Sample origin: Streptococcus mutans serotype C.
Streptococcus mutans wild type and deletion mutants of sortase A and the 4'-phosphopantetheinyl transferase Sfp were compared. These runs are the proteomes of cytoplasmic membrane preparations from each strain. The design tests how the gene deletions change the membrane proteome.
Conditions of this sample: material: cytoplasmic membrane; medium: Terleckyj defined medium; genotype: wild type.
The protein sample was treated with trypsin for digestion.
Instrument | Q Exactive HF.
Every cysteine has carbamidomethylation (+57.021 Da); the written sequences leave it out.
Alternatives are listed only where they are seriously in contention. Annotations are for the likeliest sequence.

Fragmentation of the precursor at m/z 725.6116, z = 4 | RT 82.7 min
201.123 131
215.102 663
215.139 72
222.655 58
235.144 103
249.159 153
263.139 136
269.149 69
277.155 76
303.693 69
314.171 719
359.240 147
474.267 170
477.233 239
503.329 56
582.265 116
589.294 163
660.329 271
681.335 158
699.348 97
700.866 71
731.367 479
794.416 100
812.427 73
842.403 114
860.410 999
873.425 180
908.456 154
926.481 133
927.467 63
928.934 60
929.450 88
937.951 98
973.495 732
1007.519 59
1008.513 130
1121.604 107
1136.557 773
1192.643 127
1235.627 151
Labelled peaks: y4+ 503.33, y8+ 1008.51, y9+ +L 1121.60, y10+ +A 1192.64, y12++ +AH 700.87, y15++ +TED 873.43, y16++ +E 937.95, b6+ 699.35, b7+ +I 812.43, b8+ +N 926.48, y16-H2O++ 928.93, y16-NH3++ 929.45, b5-H2O+ 582.27, b6-H2O+ 681.34, b7-H2O+ 794.42, b8-H2O+ 908.46, b9-H2O+ 1007.52, b10-H2O+ 1136.56
Best hit: EGLYHVINVETEDAHALNEFDRLSK
Confidence: 0.90
Modifications: none
Monoisotopic mass: 2898.4148 Da
Cleavages seen: 10 of 24
Taxon: Streptococcus mutans
Observed mass: 2898.417 Da